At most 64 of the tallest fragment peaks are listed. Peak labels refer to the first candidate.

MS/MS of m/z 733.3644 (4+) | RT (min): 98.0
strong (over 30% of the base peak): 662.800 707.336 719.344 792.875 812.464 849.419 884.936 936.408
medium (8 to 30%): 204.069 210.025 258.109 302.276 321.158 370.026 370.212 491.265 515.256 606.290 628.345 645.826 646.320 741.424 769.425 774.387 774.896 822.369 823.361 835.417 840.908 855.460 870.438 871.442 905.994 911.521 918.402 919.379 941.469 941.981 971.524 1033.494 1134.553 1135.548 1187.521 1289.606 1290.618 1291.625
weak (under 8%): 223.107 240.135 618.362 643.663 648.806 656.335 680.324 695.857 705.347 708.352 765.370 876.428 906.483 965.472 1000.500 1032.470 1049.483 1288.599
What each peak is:
321.158 y3 +CAK
491.265 y5 +GI
606.290 y6 +D
707.336 y7 +T
822.369 y8 +D
936.408 y9 +N
1049.483 y10 +L
1187.521 b10
662.800 b11 2+ +H
719.344 b12 2+ +I
792.875 b13 2+ +F
849.419 b14 2+ +L
884.936 b15 2+ +A
941.469 b16 2+ +L
918.402 y9-H2O
919.379 y9-NH3
1032.470 y10-NH3
840.908 b14-NH3 2+
876.428 b15-NH3 2+
Leading candidate: DLNHSYINTEHIFLALLNDTDGICAK
Probability: 0.99
Also possible: -
Theoretical neutral mass: 2929.4280 Da | Error: +0.2 ppm | Intensity explained: 53% | Cleavages seen: 13 of 25 | Protein: ATP-dependent Clp protease ATP-binding subunit clpA homolog (clpC, D1J7B8) | Protein positions: 97-122

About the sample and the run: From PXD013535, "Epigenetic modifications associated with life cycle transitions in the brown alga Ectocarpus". Material from Ectocarpus siliculosus was analysed. Sample details: strain: Ec32; material: histones from isolated nuclei; extract: acid-extracted histones, SDS-PAGE gel band, protease digest. Protein cleavage by trypsin. Spectra from Q Exactive HF-X, fragmentation method HCD.